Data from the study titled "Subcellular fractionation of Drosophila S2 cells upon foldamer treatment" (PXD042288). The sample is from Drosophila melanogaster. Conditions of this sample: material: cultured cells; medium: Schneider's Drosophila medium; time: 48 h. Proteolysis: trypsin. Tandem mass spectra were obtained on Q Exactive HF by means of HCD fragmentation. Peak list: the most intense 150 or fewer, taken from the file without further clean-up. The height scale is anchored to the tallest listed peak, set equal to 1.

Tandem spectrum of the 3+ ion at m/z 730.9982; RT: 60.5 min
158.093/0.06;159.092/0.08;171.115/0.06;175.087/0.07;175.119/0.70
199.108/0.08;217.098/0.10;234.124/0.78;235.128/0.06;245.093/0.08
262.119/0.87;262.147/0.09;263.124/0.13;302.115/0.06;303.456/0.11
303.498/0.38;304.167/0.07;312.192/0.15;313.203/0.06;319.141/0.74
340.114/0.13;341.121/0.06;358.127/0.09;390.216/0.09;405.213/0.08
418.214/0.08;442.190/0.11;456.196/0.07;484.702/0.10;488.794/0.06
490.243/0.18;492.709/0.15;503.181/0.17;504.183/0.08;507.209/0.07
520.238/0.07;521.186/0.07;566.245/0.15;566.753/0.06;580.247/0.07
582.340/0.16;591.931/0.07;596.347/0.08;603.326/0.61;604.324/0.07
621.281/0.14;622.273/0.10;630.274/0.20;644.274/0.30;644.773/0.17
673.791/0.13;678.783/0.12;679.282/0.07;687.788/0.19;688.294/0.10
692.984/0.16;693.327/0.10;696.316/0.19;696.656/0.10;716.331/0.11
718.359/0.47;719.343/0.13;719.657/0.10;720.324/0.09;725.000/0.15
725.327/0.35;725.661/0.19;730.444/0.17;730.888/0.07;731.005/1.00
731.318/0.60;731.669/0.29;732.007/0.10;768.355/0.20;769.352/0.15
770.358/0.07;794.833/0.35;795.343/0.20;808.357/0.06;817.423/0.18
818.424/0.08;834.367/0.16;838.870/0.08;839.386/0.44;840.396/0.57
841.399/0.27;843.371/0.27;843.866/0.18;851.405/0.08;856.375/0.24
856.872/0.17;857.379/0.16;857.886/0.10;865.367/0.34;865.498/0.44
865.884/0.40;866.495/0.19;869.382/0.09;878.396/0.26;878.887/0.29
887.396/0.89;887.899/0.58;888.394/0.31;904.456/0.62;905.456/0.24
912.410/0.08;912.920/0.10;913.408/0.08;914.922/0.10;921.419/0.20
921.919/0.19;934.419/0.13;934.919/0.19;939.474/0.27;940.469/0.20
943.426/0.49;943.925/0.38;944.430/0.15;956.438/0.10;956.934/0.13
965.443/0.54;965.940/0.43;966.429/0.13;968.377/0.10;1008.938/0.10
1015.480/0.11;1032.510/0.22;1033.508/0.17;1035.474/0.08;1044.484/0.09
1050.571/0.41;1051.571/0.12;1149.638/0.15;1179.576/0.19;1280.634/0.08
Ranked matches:
  NFGVPTQETFQSVDLWER and a calcium ion in place of two protons (+37.947 Da), position not fixed by the fragments [very likely, 90%]
Protein's organism: Drosophila melanogaster
Observed mass: 2189.973 Da
Identified fragments: 175.119 = y1; 304.167 = y2; 490.243 = y3; 603.326 = y4; 718.359 = y5; 817.423 = y6; 904.456 = y7; 1032.510 = y8; 1179.576 = y9; 1280.634 = y10; 838.870 = y13^2+; 887.396 = y14^2+; 965.443 = y16^2+; 692.984 = y17^3+; 262.119 = b2; 319.141 = b3; 418.214 = b4; 158.093 = y1-NH3; 1015.480 = y8-NH3; 878.396 = y14-H2O^2+; 878.887 = y14-NH3^2+; 956.438 = y16-H2O^2+; 956.934 = y16-NH3^2+; 245.093 = b2-NH3; 302.115 = b3-NH3; 234.124 = a2; 390.216 = a4; 725.000 = parent-H2O^3+; 725.327 = parent-NH3^3+; 731.005 = parent^3+; 171.115 = internal-PT-CO; 199.108 = internal-PT; 159.092 = W immonium; 235.128 = a2 13C; 263.124 = b2 13C; 604.324 = y4 13C; 725.661 = parent-NH3^3+ 13C; 818.424 = y6 13C; 887.899 = y14^2+ 13C; 888.394 = y14^2+ 13C2; 905.456 = y7 13C; 965.940 = y16^2+ 13C; 1033.508 = y8 13C